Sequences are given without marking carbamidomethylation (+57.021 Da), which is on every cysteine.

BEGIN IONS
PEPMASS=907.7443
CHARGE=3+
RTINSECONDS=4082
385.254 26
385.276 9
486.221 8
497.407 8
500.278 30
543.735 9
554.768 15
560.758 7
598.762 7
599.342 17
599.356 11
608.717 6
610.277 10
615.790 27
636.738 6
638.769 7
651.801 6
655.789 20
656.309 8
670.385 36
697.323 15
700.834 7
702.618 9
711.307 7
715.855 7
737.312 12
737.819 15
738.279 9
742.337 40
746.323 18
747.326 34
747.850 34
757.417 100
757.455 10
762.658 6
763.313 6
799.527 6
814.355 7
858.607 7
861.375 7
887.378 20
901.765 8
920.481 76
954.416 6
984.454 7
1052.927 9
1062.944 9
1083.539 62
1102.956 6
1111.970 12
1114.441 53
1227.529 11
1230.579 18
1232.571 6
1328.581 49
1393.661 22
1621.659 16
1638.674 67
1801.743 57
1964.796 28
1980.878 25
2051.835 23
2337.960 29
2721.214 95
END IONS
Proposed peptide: GGGPTEKDPDCITYM[+15.9949]YYSAVDPIR (99%)
Modifications: oxidation on M15 | Chemical formula: C118H177N29O41S2 | Calculated mass: 2720.2098 Da | Mass error: +0.5 ppm | Backbone bonds with an ion: 13 of 23 | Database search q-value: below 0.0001 | From protein: ferroxidase (cp, A0A6P6J1W4) | Position in protein: 538-561 | Precursor neutral mass: 2720.211 Da
Assignments: 385.254: y3 | 500.278: y4 | 599.356: y5 | 610.277: b7-NH3 | 615.790: y10(2+) | 655.789: b13-H2O(2+) | 670.385: y6 | 697.323: y11(2+) | 715.855: y12-CH4SO(2+) | 737.312: b14-H2O(2+) | 737.819: b14-NH3(2+) | 742.337: b8 | 746.323: b14(2+) | 747.850: y12(2+) | 757.417: y7 | 920.481: y8 | 954.416: b10 | 1052.927: b19-H2O(2+) | 1083.539: y9 | 1102.956: b20-NH3(2+) | 1114.441: b11 | 1227.529: b12 | 1230.579: y10 | 1328.581: b13 | 1393.661: y11 | 1621.659: b15-NH3 | 1638.674: b15 | 1801.743: b16 | 1964.796: b17 | 2051.835: b18 | 2721.214: precursor

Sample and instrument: Proteolytic enzyme: trypsin. What were the spectra measured on? timsTOF Pro.